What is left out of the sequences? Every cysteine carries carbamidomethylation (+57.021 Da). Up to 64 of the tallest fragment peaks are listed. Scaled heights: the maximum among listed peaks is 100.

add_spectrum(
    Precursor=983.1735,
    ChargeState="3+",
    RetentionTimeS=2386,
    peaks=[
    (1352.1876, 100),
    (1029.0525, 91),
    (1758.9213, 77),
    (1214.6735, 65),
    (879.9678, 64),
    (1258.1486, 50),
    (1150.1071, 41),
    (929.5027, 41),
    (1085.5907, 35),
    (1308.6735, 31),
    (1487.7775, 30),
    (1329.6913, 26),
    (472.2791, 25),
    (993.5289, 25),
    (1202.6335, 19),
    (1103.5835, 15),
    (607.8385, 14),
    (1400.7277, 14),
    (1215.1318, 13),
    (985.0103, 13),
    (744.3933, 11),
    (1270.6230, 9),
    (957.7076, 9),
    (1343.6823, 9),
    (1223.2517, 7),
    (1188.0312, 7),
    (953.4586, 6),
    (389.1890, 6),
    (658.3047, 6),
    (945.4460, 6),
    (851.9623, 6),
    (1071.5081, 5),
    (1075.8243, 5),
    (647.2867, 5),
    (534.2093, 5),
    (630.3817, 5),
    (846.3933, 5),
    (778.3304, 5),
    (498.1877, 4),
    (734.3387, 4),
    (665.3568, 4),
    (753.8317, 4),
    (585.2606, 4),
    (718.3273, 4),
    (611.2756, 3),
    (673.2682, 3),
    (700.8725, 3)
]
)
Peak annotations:
630.3817  y6
1214.6735  y11
607.8385  y11++
1329.6913  y12 +N[Deamidated]
665.3568  y12++
1400.7277  y13 +A
700.8725  y13++
1487.7775  y14 +S
744.3933  y14++
1758.9213  y17 +GTI
879.9678  y17++
929.5027  y18++ +V
993.5289  y19++ +Q
1029.0525  y20++ +A
1085.5907  y21++ +I
1150.1071  y22++ +E
1258.1486  y24++ +SE
1308.6735  y25++ +T
1352.1876  y26++ +S
778.3304  b7
985.0103  y19-NH3++
1343.6823  y26-NH3++
Hits:
1. MISTSEEIAQVGTISAN[Deamidated]GEREIGELIAK - confident
Modified residues: deamidation on N17; Chemical formula: C124H211N33O47S; Theoretical neutral mass: 2946.4856 Da; Precursor error: +4.4 ppm; Share of listed intensity explained: 80%; Bond coverage: 14 of 27; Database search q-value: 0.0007; Residues whose order the peaks leave open: M1-I2, S5-E6, G12-I14, G18-I22, G23-K28

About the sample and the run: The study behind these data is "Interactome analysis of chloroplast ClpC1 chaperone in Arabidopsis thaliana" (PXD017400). The sample material stems from Arabidopsis thaliana. Experimental condition: material: rosette leaf, StrepTactin affinity eluate. The proteins had been digested by trypsin. For these measurements the instrument was Q Exactive.